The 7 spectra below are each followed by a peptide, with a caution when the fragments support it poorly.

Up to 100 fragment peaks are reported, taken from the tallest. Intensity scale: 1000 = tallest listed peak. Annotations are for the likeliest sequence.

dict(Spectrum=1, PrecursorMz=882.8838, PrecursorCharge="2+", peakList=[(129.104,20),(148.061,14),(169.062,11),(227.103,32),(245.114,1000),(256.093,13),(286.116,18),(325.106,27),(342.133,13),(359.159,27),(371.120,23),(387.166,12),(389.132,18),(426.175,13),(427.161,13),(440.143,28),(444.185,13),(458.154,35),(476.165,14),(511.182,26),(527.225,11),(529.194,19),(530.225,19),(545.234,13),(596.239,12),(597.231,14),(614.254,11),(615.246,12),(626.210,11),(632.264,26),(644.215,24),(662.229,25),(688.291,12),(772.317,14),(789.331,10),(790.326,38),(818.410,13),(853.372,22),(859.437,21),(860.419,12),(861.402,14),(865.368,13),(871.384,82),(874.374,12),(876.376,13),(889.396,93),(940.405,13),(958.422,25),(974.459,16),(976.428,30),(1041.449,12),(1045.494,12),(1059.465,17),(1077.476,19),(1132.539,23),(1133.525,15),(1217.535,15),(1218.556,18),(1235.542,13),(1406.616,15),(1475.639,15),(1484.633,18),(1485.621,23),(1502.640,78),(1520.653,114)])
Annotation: 148.061 is y1 +E, 245.114 is y2 +P, 359.159 is y3 +N, 530.225 is y6 +GGG, 688.291 is y8 +GT, 876.376 is y10 +ST, 1218.556 is y13 +DKV, 389.132 is b4, 476.165 is b5 +S, 662.229 is b7 +AD, 790.326 is b8 +K, 889.396 is b9 +V, 976.428 is b10 +S, 1077.476 is b11 +T, 1235.542 is b13 +GT, 1406.616 is b16 +GGG, 1520.653 is b17 +N, 227.103 is y2-H2O, 342.133 is y3-NH3, 169.062 is b2-H2O, 256.093 is b3-H2O, 371.120 is b4-H2O, 458.154 is b5-H2O, 529.194 is b6-H2O, 644.215 is b7-H2O, 772.317 is b8-H2O, 871.384 is b9-H2O, 958.422 is b10-H2O, 1059.465 is b11-H2O, 1217.535 is b13-H2O, 1502.640 is b17-H2O, 861.402 is a9, 874.374 is precursor-NH3++, 286.116 is int(GGGN)
Ranked matches:
1. EGSDSADKVSTGTGGGNPE [99%]

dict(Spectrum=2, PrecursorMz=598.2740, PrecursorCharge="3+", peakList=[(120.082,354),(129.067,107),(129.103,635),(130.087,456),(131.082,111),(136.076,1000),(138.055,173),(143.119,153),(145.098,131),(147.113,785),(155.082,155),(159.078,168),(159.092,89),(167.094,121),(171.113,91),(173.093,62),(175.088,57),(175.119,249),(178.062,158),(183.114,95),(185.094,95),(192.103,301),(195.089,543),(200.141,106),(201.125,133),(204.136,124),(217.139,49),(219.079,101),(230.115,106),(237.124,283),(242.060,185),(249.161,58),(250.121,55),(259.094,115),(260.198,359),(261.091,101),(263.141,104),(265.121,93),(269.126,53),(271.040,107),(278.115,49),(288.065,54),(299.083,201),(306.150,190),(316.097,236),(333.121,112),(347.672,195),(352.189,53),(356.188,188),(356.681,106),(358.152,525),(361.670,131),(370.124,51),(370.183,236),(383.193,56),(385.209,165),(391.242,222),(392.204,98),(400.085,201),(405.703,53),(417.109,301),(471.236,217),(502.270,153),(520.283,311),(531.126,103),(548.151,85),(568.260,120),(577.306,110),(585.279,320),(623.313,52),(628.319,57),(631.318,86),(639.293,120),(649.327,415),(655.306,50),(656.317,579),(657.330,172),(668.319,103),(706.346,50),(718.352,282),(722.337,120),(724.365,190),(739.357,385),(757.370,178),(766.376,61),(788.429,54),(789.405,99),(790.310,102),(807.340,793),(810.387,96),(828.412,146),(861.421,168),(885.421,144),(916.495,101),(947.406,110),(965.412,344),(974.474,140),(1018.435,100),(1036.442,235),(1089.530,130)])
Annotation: 147.113 is y1 +K, 260.198 is y2 +I, 807.340 is y6, 965.412 is y8 +GT, 1036.442 is y9 +A, 195.089 is b2 +GH, 358.152 is b3 +Y, 471.236 is b4 +L, 585.279 is b5 +N, 656.317 is b6 +A, 757.370 is b7 +T, 885.421 is b9 +AG, 129.103 is y1-H2O, 130.087 is y1-NH3, 790.310 is y6-NH3, 947.406 is y8-H2O, 1018.435 is y9-H2O, 639.293 is b6-NH3, 739.357 is b7-H2O, 370.183 is b7-H2O++, 810.387 is b8-H2O, 405.703 is b8-H2O++, 167.094 is a2, 628.319 is a6, 129.067 is int(AG), 131.082 is int(GT-CO), 145.098 is int(AT-CO), 155.082 is int(AT-H2O), 159.078 is int(GT), 173.093 is int(AT), 230.115 is int(TAG), 548.151 is int(C[+57.0215]E[-18.0106]EM[+15.9949]), 136.076 is imm(Y)
Ranked matches:
1. GHYLNATAGTC[+57.0215]E[-18.0106]EM[+15.9949]IK [30%]
2. GHYLNATAGTC[+57.0215]E[-18.0106]EM[+15.9949]LK [30%]
3. GHYLNATAGTC[+57.0215]EE[-18.0106]M[+15.9949]IK [30%]

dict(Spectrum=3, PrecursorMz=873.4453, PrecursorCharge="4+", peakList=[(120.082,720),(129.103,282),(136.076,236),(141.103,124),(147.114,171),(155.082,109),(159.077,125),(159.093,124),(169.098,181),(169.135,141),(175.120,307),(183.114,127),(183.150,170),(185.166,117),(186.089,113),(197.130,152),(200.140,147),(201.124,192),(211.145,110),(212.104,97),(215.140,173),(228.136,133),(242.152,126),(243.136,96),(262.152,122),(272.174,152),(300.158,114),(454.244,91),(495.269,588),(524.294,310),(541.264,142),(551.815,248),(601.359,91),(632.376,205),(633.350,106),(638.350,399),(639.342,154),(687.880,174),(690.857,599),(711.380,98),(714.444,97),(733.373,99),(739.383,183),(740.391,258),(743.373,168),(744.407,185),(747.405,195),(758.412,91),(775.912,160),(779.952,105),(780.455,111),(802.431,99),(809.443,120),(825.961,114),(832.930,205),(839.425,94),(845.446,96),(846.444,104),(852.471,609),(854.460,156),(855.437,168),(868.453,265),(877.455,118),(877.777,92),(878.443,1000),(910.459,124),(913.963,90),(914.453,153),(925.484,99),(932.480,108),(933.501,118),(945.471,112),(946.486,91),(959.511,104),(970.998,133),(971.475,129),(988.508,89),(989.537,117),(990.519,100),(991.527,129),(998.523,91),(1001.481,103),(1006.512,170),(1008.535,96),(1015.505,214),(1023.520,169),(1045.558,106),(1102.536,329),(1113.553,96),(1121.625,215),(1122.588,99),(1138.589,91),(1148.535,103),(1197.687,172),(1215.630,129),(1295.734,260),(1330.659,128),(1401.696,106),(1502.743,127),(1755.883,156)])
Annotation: 175.120 is y1 +R, 632.376 is y6, 747.405 is y7 +D, 878.443 is y8 +M, 1015.505 is y9 +H, 1102.536 is y10 +S, 1215.630 is y11 +I, 1330.659 is y12 +D, 1401.696 is y13 +A, 1502.743 is y14 +T, 1755.883 is y17 +PGV, 913.963 is y18++ +A, 970.998 is y19++ +N, 1006.512 is y20++ +A, 1113.553 is y22++ +DV, 739.383 is b7, 852.471 is b8 +L, 989.537 is b9 +H, 495.269 is b9++, 551.815 is b10++ +L, 633.350 is b11++ +Y, 690.857 is b12++ +D, 740.391 is b13++ +V, 775.912 is b14++ +A, 832.930 is b15++ +N, 868.453 is b16++ +A, 945.471 is b18++ +PG, 1045.558 is b20++ +VT, 1138.589 is b22++ +AD, 743.373 is y14-NH3++, 141.103 is int(VS[-18.0106]-CO), 155.082 is int(PG), 159.077 is int(SA), 169.098 is int(VS[-18.0106]), 183.114 is int(VT-H2O), 183.150 is int(PL-CO), 186.089 is int(AN), 201.124 is int(VT), 211.145 is int(PL), 212.104 is int(NP), 300.158 is int(ADI), 541.264 is int(PGVTAD), 136.076 is imm(Y)
Ranked matches:
1. M[+15.9949]NPLVS[-18.0106]VLHLYDVANAPGVTADISHMDTSAVVR [80%]
2. none of these [20%]

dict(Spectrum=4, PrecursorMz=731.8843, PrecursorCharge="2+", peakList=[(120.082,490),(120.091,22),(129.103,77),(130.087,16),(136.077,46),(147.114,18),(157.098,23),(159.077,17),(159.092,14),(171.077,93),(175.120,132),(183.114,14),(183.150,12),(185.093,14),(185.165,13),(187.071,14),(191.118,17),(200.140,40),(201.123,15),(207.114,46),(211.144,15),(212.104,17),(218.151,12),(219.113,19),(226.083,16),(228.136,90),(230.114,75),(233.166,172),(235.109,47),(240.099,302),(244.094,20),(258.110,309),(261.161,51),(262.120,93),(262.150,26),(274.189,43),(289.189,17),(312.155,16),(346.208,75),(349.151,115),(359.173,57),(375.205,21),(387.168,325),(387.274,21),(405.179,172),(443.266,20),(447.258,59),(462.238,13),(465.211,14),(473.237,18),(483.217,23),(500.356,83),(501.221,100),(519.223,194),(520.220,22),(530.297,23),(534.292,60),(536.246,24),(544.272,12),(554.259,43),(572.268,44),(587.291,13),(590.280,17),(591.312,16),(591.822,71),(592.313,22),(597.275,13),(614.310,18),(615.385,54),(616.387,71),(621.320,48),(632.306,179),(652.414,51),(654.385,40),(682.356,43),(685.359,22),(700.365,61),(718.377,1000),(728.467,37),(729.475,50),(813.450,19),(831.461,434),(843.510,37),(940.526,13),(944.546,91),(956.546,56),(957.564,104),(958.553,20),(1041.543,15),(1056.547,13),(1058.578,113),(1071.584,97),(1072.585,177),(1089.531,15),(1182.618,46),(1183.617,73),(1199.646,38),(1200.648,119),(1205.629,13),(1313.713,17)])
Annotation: 147.114 is y1 +K, 218.151 is y2 +A, 289.189 is y3 +A, 346.208 is y4 +G, 447.258 is y5 +T, 534.292 is y6 +S, 621.320 is y7 +S, 718.377 is y8 +P, 831.461 is y9 +I, 944.546 is y10 +I, 171.077 is b2 +[+27.9949]-AA, 258.110 is b3 +S, 405.179 is b4 +F, 519.223 is b5 +N, 632.306 is b6 +I, 129.103 is y1-H2O, 130.087 is y1-NH3, 200.140 is y2-H2O, 201.123 is y2-NH3, 700.365 is y8-H2O, 813.450 is y9-H2O, 240.099 is b3-H2O, 387.168 is b4-H2O, 230.114 is a3, 157.098 is int(PS-CO), 159.077 is int(AS), 183.150 is int(IP-CO), 185.093 is int(PS), 207.114 is int(SF-CO), 211.144 is int(IP), 228.136 is int(NI), 235.109 is int(SF), 262.120 is int(FN), 349.151 is int(SFN), 375.205 is int(FNI), 462.238 is int(SFNI), 120.082 is imm(F)
Ranked matches:
1. [+27.9949]-AASFNIIPSSTGAAK [90%]

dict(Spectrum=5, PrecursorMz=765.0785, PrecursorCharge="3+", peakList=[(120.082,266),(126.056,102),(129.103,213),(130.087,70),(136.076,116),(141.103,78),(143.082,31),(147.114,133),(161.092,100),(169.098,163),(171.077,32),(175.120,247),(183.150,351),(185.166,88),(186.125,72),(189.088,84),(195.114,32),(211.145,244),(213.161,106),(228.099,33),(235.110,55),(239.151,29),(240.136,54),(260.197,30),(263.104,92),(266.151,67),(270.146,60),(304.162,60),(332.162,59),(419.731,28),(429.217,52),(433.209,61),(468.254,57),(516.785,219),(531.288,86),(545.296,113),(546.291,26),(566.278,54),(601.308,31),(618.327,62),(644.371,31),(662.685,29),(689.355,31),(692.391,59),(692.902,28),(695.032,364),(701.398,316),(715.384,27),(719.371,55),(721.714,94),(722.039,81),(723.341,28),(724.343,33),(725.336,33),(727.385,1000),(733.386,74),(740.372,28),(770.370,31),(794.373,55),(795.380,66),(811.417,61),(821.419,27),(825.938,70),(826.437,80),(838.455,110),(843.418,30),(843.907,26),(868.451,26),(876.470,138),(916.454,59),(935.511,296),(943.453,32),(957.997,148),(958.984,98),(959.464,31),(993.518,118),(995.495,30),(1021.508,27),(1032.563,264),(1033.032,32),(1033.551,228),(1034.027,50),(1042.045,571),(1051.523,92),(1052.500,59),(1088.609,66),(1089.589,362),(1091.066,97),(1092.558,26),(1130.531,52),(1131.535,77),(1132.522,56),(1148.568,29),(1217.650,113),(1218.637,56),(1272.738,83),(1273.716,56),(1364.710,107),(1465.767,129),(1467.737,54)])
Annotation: 175.120 is y1 +R, 304.162 is y2 +E, 531.288 is y4 +QV, 266.151 is y4++, 644.371 is y5 +I, 701.398 is y6 +G, 838.455 is y7 +H, 419.731 is y7++, 935.511 is y8 +P, 468.254 is y8++, 1032.563 is y9 +P, 516.785 is y9++, 1089.589 is y10 +G, 545.296 is y10++, 1217.650 is y11 +Q, 1364.710 is y12 +F, 1465.767 is y13 +T, 733.386 is y13++, 825.938 is y14++ +K[+57.0215], 876.470 is y15++ +T, 957.997 is y16++ +Y, 993.518 is y17++ +A, 662.685 is y17+++, 1042.045 is y18++ +P, 695.032 is y18+++, 727.385 is y19+++ +P, 211.145 is b2 +IP, 821.419 is y7-NH3, 1033.032 is y18-H2O++, 183.150 is a2, 141.103 is int(PA-CO), 169.098 is int(PA), 195.114 is int(PP), 235.110 is int(AY), 332.162 is int(PAY), 429.217 is int(PPAY), 433.209 is int(PAYT), 618.327 is int(PAYTK[+57.0215]), 715.384 is int(PPAYTK[+57.0215]), 719.371 is int(PAYTK[+57.0215]T), 120.082 is imm(F), 136.076 is imm(Y), 826.437 is y14++ M+1
Ranked matches:
1. IPPAYTK[+57.0215]TFQGPPHGIQVER [90%]

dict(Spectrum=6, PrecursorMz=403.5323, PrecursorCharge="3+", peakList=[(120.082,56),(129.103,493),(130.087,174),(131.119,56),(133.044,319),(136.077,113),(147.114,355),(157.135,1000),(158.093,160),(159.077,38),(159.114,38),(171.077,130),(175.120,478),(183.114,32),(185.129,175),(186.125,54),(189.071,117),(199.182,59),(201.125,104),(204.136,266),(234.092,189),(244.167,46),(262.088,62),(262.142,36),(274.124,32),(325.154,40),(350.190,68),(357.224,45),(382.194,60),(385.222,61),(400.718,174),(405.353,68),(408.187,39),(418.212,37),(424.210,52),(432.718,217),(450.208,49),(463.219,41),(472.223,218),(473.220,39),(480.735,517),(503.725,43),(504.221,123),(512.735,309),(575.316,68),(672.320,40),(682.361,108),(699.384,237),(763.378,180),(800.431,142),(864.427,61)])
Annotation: 147.114 is y1 +K, 204.136 is y2 +G, 763.378 is y7, 382.194 is y7++, 864.427 is y8 +T, 432.718 is y8++, 512.735 is y9++ +C[+57.0215], 185.129 is b2 +AL, 129.103 is y1-H2O, 130.087 is y1-NH3, 186.125 is y2-H2O, 424.210 is y8-NH3++, 503.725 is y9-H2O++, 504.221 is y9-NH3++, 157.135 is a2, 133.044 is imm(C(cam))
Ranked matches:
1. ALC[+57.0215]TGEK[+57.0215]GMGK [60%]
2. ALC[+57.0215]TGE[+57.0215]KGMGK [5%]
3. ALC[+57.0215]TGEKGM[+57.0215]GK [5%]
4. none of these [30%]
Positional isomers that this scan does not fully resolve.

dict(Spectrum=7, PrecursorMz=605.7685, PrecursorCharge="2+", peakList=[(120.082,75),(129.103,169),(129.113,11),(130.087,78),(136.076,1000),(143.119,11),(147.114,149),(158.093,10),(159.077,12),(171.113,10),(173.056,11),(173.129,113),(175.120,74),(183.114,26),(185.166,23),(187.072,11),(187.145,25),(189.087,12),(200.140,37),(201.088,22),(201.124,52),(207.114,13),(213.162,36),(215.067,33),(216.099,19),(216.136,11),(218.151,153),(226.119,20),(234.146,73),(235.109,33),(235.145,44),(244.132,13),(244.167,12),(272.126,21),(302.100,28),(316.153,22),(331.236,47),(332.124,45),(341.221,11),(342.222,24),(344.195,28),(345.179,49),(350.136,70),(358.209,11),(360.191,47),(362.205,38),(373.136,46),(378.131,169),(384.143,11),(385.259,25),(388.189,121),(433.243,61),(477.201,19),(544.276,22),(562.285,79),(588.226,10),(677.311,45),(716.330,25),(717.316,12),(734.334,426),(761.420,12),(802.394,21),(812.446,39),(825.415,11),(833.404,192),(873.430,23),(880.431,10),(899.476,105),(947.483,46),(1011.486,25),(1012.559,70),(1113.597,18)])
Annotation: 147.114 is y1 +K, 234.146 is y2 +S, 362.205 is y3 +Q, 433.243 is y4 +A, 562.285 is y5 +E, 677.311 is y6 +D, 734.334 is y7 +G, 833.404 is y8 +V, 215.067 is b2 +[+27.9949]-DA, 378.131 is b3 +Y, 477.201 is b4 +V, 129.103 is y1-H2O, 130.087 is y1-NH3, 216.136 is y2-H2O, 344.195 is y3-H2O, 345.179 is y3-NH3, 544.276 is y5-H2O, 716.330 is y7-H2O, 187.072 is a2, 350.136 is a3, 173.056 is int(GD), 201.088 is int(EA), 207.114 is int(AY-CO), 216.099 is int(QS), 235.109 is int(AY), 272.126 is int(VGD), 302.100 is int(GDE), 373.136 is int(GDEA), 136.076 is imm(Y)
Ranked matches:
1. [+27.9949]-DAYVGDEAQSK [85%]
2. none of these [15%]

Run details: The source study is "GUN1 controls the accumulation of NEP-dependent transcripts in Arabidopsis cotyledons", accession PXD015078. Sample species: Arabidopsis thaliana. Cleaved with trypsin. The measurements were made on Q Exactive.